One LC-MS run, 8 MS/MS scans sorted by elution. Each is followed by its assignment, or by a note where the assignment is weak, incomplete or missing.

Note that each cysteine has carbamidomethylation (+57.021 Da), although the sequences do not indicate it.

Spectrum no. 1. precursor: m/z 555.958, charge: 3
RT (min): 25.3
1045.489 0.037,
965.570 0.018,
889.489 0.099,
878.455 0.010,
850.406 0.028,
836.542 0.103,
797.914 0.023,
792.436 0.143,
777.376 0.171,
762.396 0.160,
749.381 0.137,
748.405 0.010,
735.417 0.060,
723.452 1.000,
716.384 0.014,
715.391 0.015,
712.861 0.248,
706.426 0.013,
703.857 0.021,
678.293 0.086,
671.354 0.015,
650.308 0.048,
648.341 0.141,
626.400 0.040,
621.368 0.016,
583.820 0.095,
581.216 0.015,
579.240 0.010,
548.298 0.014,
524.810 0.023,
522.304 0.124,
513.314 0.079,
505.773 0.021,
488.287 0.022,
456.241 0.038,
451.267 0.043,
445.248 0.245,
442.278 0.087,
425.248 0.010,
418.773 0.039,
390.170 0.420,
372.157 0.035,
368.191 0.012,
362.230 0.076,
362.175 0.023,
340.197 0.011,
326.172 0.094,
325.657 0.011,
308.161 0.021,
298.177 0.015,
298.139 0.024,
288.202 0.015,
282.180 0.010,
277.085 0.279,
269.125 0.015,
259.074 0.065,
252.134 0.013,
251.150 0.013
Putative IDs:
  AAVEEGVVPGGGVAYIR with a sodium ion in place of a proton (+21.982 Da) (unlocalised)	probable
Species: Myxococcus xanthus
Measured neutral mass: 1664.852 Da
Fragment matches:
1045.489 0.037 = b12,
965.570 0.018 = n/a,
889.489 0.099 = y9,
878.455 0.010 = n/a,
850.406 0.028 = n/a,
836.542 0.103 = n/a,
797.914 0.023 = y16 2+,
792.436 0.143 = y8,
777.376 0.171 = b8,
762.396 0.160 = y15 2+,
749.381 0.137 = a8,
748.405 0.010 = n/a,
735.417 0.060 = y7,
723.452 1.000 = n/a,
716.384 0.014 = n/a,
715.391 0.015 = n/a,
712.861 0.248 = y14 2+,
706.426 0.013 = n/a,
703.857 0.021 = y14-H2O 2+,
678.293 0.086 = n/a,
671.354 0.015 = n/a,
650.308 0.048 = n/a,
648.341 0.141 = y13 2+,
626.400 0.040 = n/a,
621.368 0.016 = y5,
583.820 0.095 = n/a,
581.216 0.015 = n/a,
579.240 0.010 = b6,
548.298 0.014 = n/a,
524.810 0.023 = n/a,
522.304 0.124 = y4,
513.314 0.079 = n/a,
505.773 0.021 = n/a,
488.287 0.022 = n/a,
456.241 0.038 = n/a,
451.267 0.043 = y3,
445.248 0.245 = y9 2+,
442.278 0.087 = n/a,
425.248 0.010 = n/a,
418.773 0.039 = n/a,
390.170 0.420 = n/a,
372.157 0.035 = n/a,
368.191 0.012 = PGGGV internal,
362.230 0.076 = n/a,
362.175 0.023 = n/a,
340.197 0.011 = n/a,
326.172 0.094 = n/a,
325.657 0.011 = n/a,
308.161 0.021 = n/a,
298.177 0.015 = n/a,
298.139 0.024 = n/a,
288.202 0.015 = y2,
282.180 0.010 = n/a,
277.085 0.279 = n/a,
269.125 0.015 = PGGG internal,
259.074 0.065 = n/a,
252.134 0.013 = n/a,
251.150 0.013 = n/a

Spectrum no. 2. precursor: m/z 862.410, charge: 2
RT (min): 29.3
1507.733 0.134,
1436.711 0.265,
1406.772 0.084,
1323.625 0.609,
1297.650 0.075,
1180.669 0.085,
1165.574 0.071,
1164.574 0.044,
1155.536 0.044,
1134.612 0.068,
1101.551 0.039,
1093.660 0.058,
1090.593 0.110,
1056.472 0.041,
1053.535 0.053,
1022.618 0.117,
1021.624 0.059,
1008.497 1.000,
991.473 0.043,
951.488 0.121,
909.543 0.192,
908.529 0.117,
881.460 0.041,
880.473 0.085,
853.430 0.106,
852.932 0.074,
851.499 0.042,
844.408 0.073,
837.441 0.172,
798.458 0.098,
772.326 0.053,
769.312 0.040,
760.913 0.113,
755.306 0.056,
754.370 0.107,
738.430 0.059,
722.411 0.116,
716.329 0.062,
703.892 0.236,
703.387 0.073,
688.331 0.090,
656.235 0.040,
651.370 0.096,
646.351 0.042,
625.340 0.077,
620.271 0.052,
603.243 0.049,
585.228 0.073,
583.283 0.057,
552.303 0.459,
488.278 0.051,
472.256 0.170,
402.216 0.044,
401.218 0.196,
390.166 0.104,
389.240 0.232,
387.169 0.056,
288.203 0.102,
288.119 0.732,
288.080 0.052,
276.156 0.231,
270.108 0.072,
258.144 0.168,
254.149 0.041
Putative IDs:
  SEALN[-17.0265]AFGNDAVYIEK	favoured
Measured neutral mass: 1722.805 Da
Fragment matches:
1507.733 0.134 = y14,
1436.711 0.265 = y13,
1406.772 0.084 = n/a,
1323.625 0.609 = y12,
1297.650 0.075 = n/a,
1180.669 0.085 = n/a,
1165.574 0.071 = n/a,
1164.574 0.044 = n/a,
1155.536 0.044 = n/a,
1134.612 0.068 = n/a,
1101.551 0.039 = n/a,
1093.660 0.058 = n/a,
1090.593 0.110 = n/a,
1056.472 0.041 = n/a,
1053.535 0.053 = n/a,
1022.618 0.117 = n/a,
1021.624 0.059 = n/a,
1008.497 1.000 = y9,
991.473 0.043 = y9-NH3,
951.488 0.121 = y8,
909.543 0.192 = n/a,
908.529 0.117 = n/a,
881.460 0.041 = n/a,
880.473 0.085 = n/a,
853.430 0.106 = n/a,
852.932 0.074 = n/a,
851.499 0.042 = n/a,
844.408 0.073 = n/a,
837.441 0.172 = y7,
798.458 0.098 = n/a,
772.326 0.053 = n/a,
769.312 0.040 = n/a,
760.913 0.113 = n/a,
755.306 0.056 = n/a,
754.370 0.107 = y14 2+,
738.430 0.059 = n/a,
722.411 0.116 = y6,
716.329 0.062 = b7,
703.892 0.236 = n/a,
703.387 0.073 = n/a,
688.331 0.090 = a7,
656.235 0.040 = n/a,
651.370 0.096 = y5,
646.351 0.042 = n/a,
625.340 0.077 = n/a,
620.271 0.052 = n/a,
603.243 0.049 = n/a,
585.228 0.073 = n/a,
583.283 0.057 = n/a,
552.303 0.459 = y4,
488.278 0.051 = n/a,
472.256 0.170 = n/a,
402.216 0.044 = n/a,
401.218 0.196 = n/a,
390.166 0.104 = n/a,
389.240 0.232 = y3,
387.169 0.056 = n/a,
288.203 0.102 = n/a,
288.119 0.732 = b3,
288.080 0.052 = n/a,
276.156 0.231 = y2,
270.108 0.072 = b3-H2O,
258.144 0.168 = y2-H2O,
254.149 0.041 = n/a

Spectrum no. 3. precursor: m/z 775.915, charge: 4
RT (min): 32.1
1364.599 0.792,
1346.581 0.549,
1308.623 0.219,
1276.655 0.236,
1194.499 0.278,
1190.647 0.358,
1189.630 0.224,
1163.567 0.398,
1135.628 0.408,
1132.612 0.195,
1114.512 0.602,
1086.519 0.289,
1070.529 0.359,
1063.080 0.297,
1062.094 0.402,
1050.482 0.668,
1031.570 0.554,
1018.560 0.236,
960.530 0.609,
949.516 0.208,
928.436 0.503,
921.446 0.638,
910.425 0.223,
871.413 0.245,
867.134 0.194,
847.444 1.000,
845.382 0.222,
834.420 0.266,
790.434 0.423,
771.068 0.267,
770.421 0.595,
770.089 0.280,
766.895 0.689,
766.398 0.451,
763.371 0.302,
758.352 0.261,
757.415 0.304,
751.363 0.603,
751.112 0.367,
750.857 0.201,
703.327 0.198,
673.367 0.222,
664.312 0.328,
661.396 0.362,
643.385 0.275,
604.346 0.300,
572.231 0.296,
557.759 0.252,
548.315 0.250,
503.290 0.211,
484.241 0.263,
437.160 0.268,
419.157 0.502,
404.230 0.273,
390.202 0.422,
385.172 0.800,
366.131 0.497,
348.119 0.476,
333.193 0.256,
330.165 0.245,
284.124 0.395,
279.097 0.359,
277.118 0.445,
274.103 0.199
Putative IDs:
  DSVTVTEVFSGN[+0.9840]GEIIKNPVTLQLKPDAK	uncertain
Measured neutral mass: 3099.631 Da
Fragment matches:
1364.599 0.792 = n/a,
1346.581 0.549 = n/a,
1308.623 0.219 = n/a,
1276.655 0.236 = n/a,
1194.499 0.278 = n/a,
1190.647 0.358 = n/a,
1189.630 0.224 = n/a,
1163.567 0.398 = n/a,
1135.628 0.408 = y21 2+,
1132.612 0.195 = n/a,
1114.512 0.602 = n/a,
1086.519 0.289 = b21-NH3 2+,
1070.529 0.359 = n/a,
1063.080 0.297 = n/a,
1062.094 0.402 = y20 2+,
1050.482 0.668 = n/a,
1031.570 0.554 = n/a,
1018.560 0.236 = y19 2+,
960.530 0.609 = n/a,
949.516 0.208 = n/a,
928.436 0.503 = n/a,
921.446 0.638 = n/a,
910.425 0.223 = n/a,
871.413 0.245 = n/a,
867.134 0.194 = y24 3+,
847.444 1.000 = n/a,
845.382 0.222 = n/a,
834.420 0.266 = n/a,
790.434 0.423 = y22 3+,
771.068 0.267 = n/a,
770.421 0.595 = n/a,
770.089 0.280 = n/a,
766.895 0.689 = n/a,
766.398 0.451 = n/a,
763.371 0.302 = n/a,
758.352 0.261 = n/a,
757.415 0.304 = y21 3+,
751.363 0.603 = n/a,
751.112 0.367 = n/a,
750.857 0.201 = n/a,
703.327 0.198 = n/a,
673.367 0.222 = n/a,
664.312 0.328 = n/a,
661.396 0.362 = n/a,
643.385 0.275 = n/a,
604.346 0.300 = n/a,
572.231 0.296 = n/a,
557.759 0.252 = n/a,
548.315 0.250 = y10-NH3 2+,
503.290 0.211 = n/a,
484.241 0.263 = b5-H2O,
437.160 0.268 = n/a,
419.157 0.502 = n/a,
404.230 0.273 = n/a,
390.202 0.422 = n/a,
385.172 0.800 = b4-H2O,
366.131 0.497 = n/a,
348.119 0.476 = n/a,
333.193 0.256 = n/a,
330.165 0.245 = n/a,
284.124 0.395 = b3-H2O,
279.097 0.359 = n/a,
277.118 0.445 = n/a,
274.103 0.199 = n/a

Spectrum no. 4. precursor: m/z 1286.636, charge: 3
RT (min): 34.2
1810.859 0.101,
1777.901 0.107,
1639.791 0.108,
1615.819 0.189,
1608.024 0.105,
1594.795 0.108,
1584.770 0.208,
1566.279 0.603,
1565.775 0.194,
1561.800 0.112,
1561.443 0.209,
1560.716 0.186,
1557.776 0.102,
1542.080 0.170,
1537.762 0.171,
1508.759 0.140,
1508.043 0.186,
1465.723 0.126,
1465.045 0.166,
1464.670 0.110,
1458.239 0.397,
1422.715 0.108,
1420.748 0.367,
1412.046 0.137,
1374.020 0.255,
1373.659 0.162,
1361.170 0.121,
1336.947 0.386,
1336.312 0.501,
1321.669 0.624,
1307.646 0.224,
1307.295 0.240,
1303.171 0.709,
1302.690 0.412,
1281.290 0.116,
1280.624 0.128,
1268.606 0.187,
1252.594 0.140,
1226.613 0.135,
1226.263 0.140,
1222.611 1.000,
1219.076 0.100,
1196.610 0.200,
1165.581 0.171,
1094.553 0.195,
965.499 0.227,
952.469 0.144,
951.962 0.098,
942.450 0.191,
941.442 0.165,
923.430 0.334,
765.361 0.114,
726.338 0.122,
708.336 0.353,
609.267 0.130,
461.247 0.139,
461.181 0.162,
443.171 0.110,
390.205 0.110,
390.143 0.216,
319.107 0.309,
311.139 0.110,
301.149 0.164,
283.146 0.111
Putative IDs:
  FYTGGTVGGTPVDPDIKAQ[+0.9840]SSDEIVVGAEYEVLANTR with an M+1 precursor	uncertain
  FYTGGTVGGTPVDPDIKAQSSDEIVVGAEYEVLANTR with an M+2 precursor	outside chance
Measured neutral mass: 3856.886 Da (M+1 peak)
Fragment matches under the best match:
1810.859 0.101 = n/a,
1777.901 0.107 = y16,
1639.791 0.108 = n/a,
1615.819 0.189 = y31 2+,
1608.024 0.105 = n/a,
1594.795 0.108 = n/a,
1584.770 0.208 = n/a,
1566.279 0.603 = y30 2+,
1565.775 0.194 = n/a,
1561.800 0.112 = n/a,
1561.443 0.209 = n/a,
1560.716 0.186 = n/a,
1557.776 0.102 = y30-NH3 2+,
1542.080 0.170 = n/a,
1537.762 0.171 = y29 2+,
1508.759 0.140 = n/a,
1508.043 0.186 = n/a,
1465.723 0.126 = n/a,
1465.045 0.166 = n/a,
1464.670 0.110 = b15,
1458.239 0.397 = n/a,
1422.715 0.108 = n/a,
1420.748 0.367 = y13,
1412.046 0.137 = n/a,
1374.020 0.255 = n/a,
1373.659 0.162 = b28-NH3 2+,
1361.170 0.121 = n/a,
1336.947 0.386 = n/a,
1336.312 0.501 = n/a,
1321.669 0.624 = y12,
1307.646 0.224 = n/a,
1307.295 0.240 = n/a,
1303.171 0.709 = y24 2+,
1302.690 0.412 = n/a,
1281.290 0.116 = n/a,
1280.624 0.128 = precursor-NH3 3+,
1268.606 0.187 = b25 2+,
1252.594 0.140 = b13,
1226.613 0.135 = n/a,
1226.263 0.140 = n/a,
1222.611 1.000 = y11,
1219.076 0.100 = b24 2+,
1196.610 0.200 = n/a,
1165.581 0.171 = y10,
1094.553 0.195 = y9,
965.499 0.227 = y8,
952.469 0.144 = n/a,
951.962 0.098 = n/a,
942.450 0.191 = b10 M+1,
941.442 0.165 = b10,
923.430 0.334 = b10-H2O,
765.361 0.114 = b8-H2O,
726.338 0.122 = b7,
708.336 0.353 = b7-H2O,
609.267 0.130 = b6-H2O,
461.247 0.139 = y4,
461.181 0.162 = n/a,
443.171 0.110 = n/a,
390.205 0.110 = y3,
390.143 0.216 = n/a,
319.107 0.309 = n/a,
311.139 0.110 = b2,
301.149 0.164 = n/a,
283.146 0.111 = a2

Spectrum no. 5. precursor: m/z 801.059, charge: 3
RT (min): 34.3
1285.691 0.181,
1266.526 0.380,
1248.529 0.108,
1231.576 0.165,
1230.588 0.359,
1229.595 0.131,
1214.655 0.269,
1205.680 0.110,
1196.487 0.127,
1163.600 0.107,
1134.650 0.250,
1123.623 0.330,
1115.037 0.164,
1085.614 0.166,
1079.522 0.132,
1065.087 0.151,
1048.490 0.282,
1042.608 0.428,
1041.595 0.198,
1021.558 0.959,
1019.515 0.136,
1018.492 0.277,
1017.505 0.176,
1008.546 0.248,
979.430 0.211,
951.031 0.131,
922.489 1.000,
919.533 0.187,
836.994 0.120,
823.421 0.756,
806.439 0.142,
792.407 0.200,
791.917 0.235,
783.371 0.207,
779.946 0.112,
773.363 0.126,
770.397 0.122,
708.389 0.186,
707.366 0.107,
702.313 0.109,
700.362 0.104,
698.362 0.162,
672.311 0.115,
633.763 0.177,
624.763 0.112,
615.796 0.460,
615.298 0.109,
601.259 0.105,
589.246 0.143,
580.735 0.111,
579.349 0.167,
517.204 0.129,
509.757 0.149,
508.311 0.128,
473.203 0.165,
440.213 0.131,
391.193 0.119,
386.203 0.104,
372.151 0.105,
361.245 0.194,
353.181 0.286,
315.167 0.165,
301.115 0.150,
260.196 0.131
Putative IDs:
  DGQTATQGGYSEAIVVDEAFTLK with an M+1 precursor	secure
Modifications: none
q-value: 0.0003
Species: Myxococcus xanthus
Measured neutral mass: 2400.155 Da (M+1 peak)
Fragment matches:
1285.691 0.181 = n/a,
1266.526 0.380 = b13,
1248.529 0.108 = b13-H2O,
1231.576 0.165 = n/a,
1230.588 0.359 = n/a,
1229.595 0.131 = n/a,
1214.655 0.269 = n/a,
1205.680 0.110 = y11,
1196.487 0.127 = n/a,
1163.600 0.107 = n/a,
1134.650 0.250 = y10,
1123.623 0.330 = n/a,
1115.037 0.164 = n/a,
1085.614 0.166 = n/a,
1079.522 0.132 = n/a,
1065.087 0.151 = n/a,
1048.490 0.282 = n/a,
1042.608 0.428 = n/a,
1041.595 0.198 = n/a,
1021.558 0.959 = y9,
1019.515 0.136 = n/a,
1018.492 0.277 = n/a,
1017.505 0.176 = n/a,
1008.546 0.248 = n/a,
979.430 0.211 = b10,
951.031 0.131 = n/a,
922.489 1.000 = y8,
919.533 0.187 = n/a,
836.994 0.120 = n/a,
823.421 0.756 = y7,
806.439 0.142 = n/a,
792.407 0.200 = n/a,
791.917 0.235 = n/a,
783.371 0.207 = n/a,
779.946 0.112 = n/a,
773.363 0.126 = n/a,
770.397 0.122 = n/a,
708.389 0.186 = y6,
707.366 0.107 = n/a,
702.313 0.109 = b7,
700.362 0.104 = n/a,
698.362 0.162 = n/a,
672.311 0.115 = n/a,
633.763 0.177 = n/a,
624.763 0.112 = n/a,
615.796 0.460 = n/a,
615.298 0.109 = n/a,
601.259 0.105 = n/a,
589.246 0.143 = n/a,
580.735 0.111 = n/a,
579.349 0.167 = y5,
517.204 0.129 = n/a,
509.757 0.149 = n/a,
508.311 0.128 = y4,
473.203 0.165 = b5,
440.213 0.131 = n/a,
391.193 0.119 = n/a,
386.203 0.104 = n/a,
372.151 0.105 = n/a,
361.245 0.194 = y3,
353.181 0.286 = n/a,
315.167 0.165 = n/a,
301.115 0.150 = b3,
260.196 0.131 = y2

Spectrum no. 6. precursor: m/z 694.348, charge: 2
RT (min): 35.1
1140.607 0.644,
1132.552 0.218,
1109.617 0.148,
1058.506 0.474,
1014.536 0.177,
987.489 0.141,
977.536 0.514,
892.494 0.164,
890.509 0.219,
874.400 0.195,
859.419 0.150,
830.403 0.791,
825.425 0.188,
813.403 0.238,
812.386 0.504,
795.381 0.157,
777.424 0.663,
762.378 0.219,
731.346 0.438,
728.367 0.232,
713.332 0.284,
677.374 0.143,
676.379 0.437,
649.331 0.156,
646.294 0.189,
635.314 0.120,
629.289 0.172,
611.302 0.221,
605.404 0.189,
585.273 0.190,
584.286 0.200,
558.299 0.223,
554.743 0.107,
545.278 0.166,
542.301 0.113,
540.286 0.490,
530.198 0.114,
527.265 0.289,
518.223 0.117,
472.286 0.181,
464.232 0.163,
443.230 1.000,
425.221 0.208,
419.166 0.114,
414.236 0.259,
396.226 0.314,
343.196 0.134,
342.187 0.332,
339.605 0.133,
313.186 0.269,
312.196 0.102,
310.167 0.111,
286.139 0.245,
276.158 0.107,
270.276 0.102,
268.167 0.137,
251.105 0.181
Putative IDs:
  ALQTMGEVPMLTP	probable
Modifications: none
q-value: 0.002
Species: Myxococcus xanthus
Measured neutral mass: 1386.681 Da
Fragment matches:
1140.607 0.644 = n/a,
1132.552 0.218 = n/a,
1109.617 0.148 = n/a,
1058.506 0.474 = b10,
1014.536 0.177 = n/a,
987.489 0.141 = n/a,
977.536 0.514 = n/a,
892.494 0.164 = n/a,
890.509 0.219 = n/a,
874.400 0.195 = n/a,
859.419 0.150 = n/a,
830.403 0.791 = b8,
825.425 0.188 = y8-H2O,
813.403 0.238 = n/a,
812.386 0.504 = n/a,
795.381 0.157 = n/a,
777.424 0.663 = n/a,
762.378 0.219 = n/a,
731.346 0.438 = b7,
728.367 0.232 = n/a,
713.332 0.284 = b7-H2O,
677.374 0.143 = n/a,
676.379 0.437 = n/a,
649.331 0.156 = n/a,
646.294 0.189 = n/a,
635.314 0.120 = n/a,
629.289 0.172 = n/a,
611.302 0.221 = n/a,
605.404 0.189 = n/a,
585.273 0.190 = b6-NH3,
584.286 0.200 = b6-H2O,
558.299 0.223 = y5,
554.743 0.107 = n/a,
545.278 0.166 = b5,
542.301 0.113 = n/a,
540.286 0.490 = y5-H2O,
530.198 0.114 = n/a,
527.265 0.289 = b5-H2O,
518.223 0.117 = n/a,
472.286 0.181 = n/a,
464.232 0.163 = n/a,
443.230 1.000 = y4-H2O,
425.221 0.208 = n/a,
419.166 0.114 = n/a,
414.236 0.259 = b4,
396.226 0.314 = b4-H2O,
343.196 0.134 = LQT internal,
342.187 0.332 = PML internal,
339.605 0.133 = n/a,
313.186 0.269 = b3,
312.196 0.102 = y3-H2O,
310.167 0.111 = n/a,
286.139 0.245 = GEV internal,
276.158 0.107 = n/a,
270.276 0.102 = n/a,
268.167 0.137 = n/a,
251.105 0.181 = n/a

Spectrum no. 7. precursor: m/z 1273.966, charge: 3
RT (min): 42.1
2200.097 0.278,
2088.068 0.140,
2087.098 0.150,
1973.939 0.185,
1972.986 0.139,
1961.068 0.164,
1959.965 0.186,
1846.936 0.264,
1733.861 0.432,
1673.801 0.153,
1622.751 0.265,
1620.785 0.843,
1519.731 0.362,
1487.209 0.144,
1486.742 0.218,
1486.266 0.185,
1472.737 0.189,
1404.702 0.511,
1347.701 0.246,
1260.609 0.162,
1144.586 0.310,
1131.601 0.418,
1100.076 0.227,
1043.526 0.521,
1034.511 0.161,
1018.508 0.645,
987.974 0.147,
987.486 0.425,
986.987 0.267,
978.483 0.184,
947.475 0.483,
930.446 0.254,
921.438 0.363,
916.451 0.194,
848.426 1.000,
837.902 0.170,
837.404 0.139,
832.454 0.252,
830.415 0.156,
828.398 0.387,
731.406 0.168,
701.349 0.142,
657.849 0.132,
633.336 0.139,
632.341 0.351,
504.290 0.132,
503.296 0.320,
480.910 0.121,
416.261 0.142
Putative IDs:
  HAPSVDQLPAQGAEAGGSWLLITDGSELADTVESQLR with an M+1 precursor	secure
Modifications: none
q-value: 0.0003
Species: Myxococcus xanthus
Measured neutral mass: 3818.876 Da (M+1 peak)
Fragment matches:
2200.097 0.278 = n/a,
2088.068 0.140 = n/a,
2087.098 0.150 = n/a,
1973.939 0.185 = n/a,
1972.986 0.139 = b20,
1961.068 0.164 = n/a,
1959.965 0.186 = n/a,
1846.936 0.264 = y17,
1733.861 0.432 = y16,
1673.801 0.153 = b18,
1622.751 0.265 = n/a,
1620.785 0.843 = y15,
1519.731 0.362 = y14,
1487.209 0.144 = n/a,
1486.742 0.218 = n/a,
1486.266 0.185 = y29 2+,
1472.737 0.189 = b15,
1404.702 0.511 = y13,
1347.701 0.246 = y12,
1260.609 0.162 = n/a,
1144.586 0.310 = b11,
1131.601 0.418 = y10,
1100.076 0.227 = b22 2+,
1043.526 0.521 = b21 2+,
1034.511 0.161 = b21-H2O 2+,
1018.508 0.645 = y9,
987.974 0.147 = n/a,
987.486 0.425 = b20 2+ M+1,
986.987 0.267 = b20 2+,
978.483 0.184 = b20-NH3 2+,
947.475 0.483 = y8,
930.446 0.254 = b19 2+,
921.438 0.363 = b19-H2O 2+,
916.451 0.194 = n/a,
848.426 1.000 = b8,
837.902 0.170 = b18 2+ M+1,
837.404 0.139 = b18 2+,
832.454 0.252 = y7,
830.415 0.156 = b8-H2O,
828.398 0.387 = b18-H2O 2+,
731.406 0.168 = y6,
701.349 0.142 = b14 2+,
657.849 0.132 = n/a,
633.336 0.139 = n/a,
632.341 0.351 = y5,
504.290 0.132 = n/a,
503.296 0.320 = y4,
480.910 0.121 = n/a,
416.261 0.142 = y3

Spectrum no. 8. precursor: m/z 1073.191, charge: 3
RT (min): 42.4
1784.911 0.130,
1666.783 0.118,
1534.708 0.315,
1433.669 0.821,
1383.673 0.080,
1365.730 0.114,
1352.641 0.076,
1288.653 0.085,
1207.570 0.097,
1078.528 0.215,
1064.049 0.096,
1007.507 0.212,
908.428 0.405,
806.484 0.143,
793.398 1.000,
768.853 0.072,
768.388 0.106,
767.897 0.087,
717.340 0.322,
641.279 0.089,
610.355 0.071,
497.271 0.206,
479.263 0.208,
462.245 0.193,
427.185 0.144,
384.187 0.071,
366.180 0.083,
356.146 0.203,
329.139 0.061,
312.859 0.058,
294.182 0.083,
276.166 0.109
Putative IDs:
  NAPTLPIVSNVTGTWMTPEEAVDPAYWTR with an M+1 precursor	favoured
  NAPTLPIVSN[+0.9840]VTGTWMTPEEAVDPAYWTR	outside chance
Species: Myxococcus xanthus
Measured neutral mass: 3216.551 Da (M+1 peak)
Fragment matches under the best match:
1784.911 0.130 = n/a,
1666.783 0.118 = n/a,
1534.708 0.315 = y13,
1433.669 0.821 = y12,
1383.673 0.080 = n/a,
1365.730 0.114 = b14,
1352.641 0.076 = n/a,
1288.653 0.085 = n/a,
1207.570 0.097 = y10,
1078.528 0.215 = y9,
1064.049 0.096 = n/a,
1007.507 0.212 = y8,
908.428 0.405 = y7,
806.484 0.143 = b8,
793.398 1.000 = y6,
768.853 0.072 = n/a,
768.388 0.106 = n/a,
767.897 0.087 = n/a,
717.340 0.322 = y12 2+,
641.279 0.089 = PEEAVD internal,
610.355 0.071 = PIVSNV internal,
497.271 0.206 = b5,
479.263 0.208 = b5-H2O,
462.245 0.193 = y3,
427.185 0.144 = PEEA internal,
384.187 0.071 = b4,
366.180 0.083 = b4-H2O,
356.146 0.203 = PEE internal,
329.139 0.061 = n/a,
312.859 0.058 = n/a,
294.182 0.083 = n/a,
276.166 0.109 = y2

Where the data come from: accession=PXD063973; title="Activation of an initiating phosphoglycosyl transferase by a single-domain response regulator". The biological source of the sample is Myxococcus xanthus DK 1622. Cells grown exponentially in 1% CTT broth; whole-cell SLS lysis, trypsin digest and DIA, or biotin labelling, streptavidin pull-down and on-bead digest with DDA; nanoLC C18, Orbitrap Exploris 480, HCD. The sample: strain: DK1622 background; material: cells. Cleavage enzyme: trypsin. Fragment spectra were generated by HCD and measured on Orbitrap Exploris 480.